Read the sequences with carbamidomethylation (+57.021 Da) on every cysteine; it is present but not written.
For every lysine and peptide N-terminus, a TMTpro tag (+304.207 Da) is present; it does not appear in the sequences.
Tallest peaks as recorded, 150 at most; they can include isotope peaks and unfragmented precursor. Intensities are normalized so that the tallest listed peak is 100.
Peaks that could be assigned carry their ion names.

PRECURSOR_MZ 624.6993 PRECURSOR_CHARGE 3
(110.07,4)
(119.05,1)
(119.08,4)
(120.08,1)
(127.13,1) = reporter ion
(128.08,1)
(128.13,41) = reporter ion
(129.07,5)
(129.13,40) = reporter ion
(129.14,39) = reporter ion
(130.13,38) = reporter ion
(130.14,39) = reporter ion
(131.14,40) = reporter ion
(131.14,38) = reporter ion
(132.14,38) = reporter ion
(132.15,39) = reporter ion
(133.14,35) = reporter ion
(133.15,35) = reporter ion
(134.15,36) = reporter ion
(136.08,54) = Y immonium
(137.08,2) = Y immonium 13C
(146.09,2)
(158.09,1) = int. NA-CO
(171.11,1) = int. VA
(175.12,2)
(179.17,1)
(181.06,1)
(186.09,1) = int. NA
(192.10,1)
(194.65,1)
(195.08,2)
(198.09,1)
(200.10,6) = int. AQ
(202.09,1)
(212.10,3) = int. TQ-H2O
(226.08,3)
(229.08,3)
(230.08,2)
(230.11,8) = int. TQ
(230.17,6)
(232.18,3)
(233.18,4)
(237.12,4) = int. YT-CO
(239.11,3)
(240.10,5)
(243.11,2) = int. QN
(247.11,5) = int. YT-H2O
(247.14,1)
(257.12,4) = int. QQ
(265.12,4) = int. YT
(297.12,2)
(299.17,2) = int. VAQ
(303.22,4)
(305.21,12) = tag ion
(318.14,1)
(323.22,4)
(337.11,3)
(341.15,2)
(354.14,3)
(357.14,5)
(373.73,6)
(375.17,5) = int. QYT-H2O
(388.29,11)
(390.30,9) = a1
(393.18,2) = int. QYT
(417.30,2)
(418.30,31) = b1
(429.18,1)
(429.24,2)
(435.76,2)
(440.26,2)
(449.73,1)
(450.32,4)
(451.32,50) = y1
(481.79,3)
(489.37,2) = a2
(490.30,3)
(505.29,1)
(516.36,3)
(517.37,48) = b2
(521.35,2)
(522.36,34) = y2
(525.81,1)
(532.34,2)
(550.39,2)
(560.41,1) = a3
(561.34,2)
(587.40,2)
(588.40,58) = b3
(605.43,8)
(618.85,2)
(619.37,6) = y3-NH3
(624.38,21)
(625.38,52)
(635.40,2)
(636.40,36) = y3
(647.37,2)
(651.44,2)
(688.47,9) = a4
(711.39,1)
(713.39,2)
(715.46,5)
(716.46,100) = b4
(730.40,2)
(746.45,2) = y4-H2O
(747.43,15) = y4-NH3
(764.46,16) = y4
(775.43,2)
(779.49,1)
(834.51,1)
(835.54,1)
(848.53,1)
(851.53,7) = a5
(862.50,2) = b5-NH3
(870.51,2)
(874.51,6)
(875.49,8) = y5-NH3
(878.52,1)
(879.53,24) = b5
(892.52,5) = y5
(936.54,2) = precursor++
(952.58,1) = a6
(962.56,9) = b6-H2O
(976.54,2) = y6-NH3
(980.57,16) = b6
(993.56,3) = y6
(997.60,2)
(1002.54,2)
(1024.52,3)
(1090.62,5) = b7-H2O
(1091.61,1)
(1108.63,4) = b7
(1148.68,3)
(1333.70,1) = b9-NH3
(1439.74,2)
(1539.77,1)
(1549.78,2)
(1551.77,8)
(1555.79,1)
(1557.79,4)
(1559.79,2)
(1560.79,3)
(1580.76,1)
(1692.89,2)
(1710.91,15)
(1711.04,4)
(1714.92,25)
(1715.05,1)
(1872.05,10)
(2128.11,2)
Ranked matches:
* IVAQYTQQNAK (high)
Mods: only the fixed ones | Formula: C71[13C]14H140N18[15N]4O24 | Explained intensity: 76% | Bond coverage: 10 of 10 | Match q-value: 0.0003 | From protein: SKI3 subunit of superkiller complex (Skic3, D3ZL50) | Protein's organism: Rattus norvegicus | Stretches of unproven order: none

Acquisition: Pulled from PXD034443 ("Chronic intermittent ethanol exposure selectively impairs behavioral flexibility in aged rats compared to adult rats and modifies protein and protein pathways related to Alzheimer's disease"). The sample analysed here came from Rattus norvegicus. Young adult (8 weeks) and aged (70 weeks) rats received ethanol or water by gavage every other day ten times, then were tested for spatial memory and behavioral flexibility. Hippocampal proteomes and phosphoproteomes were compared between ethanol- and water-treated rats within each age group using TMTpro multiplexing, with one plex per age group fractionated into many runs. Sample conditions: material: hippocampus; time: aged (70 weeks old at start); tmt mix: ethanol gavage and water gavage rats; fraction: 13. Proteolysis was carried out with trypsin. Analysis was carried out on Q Exactive HF.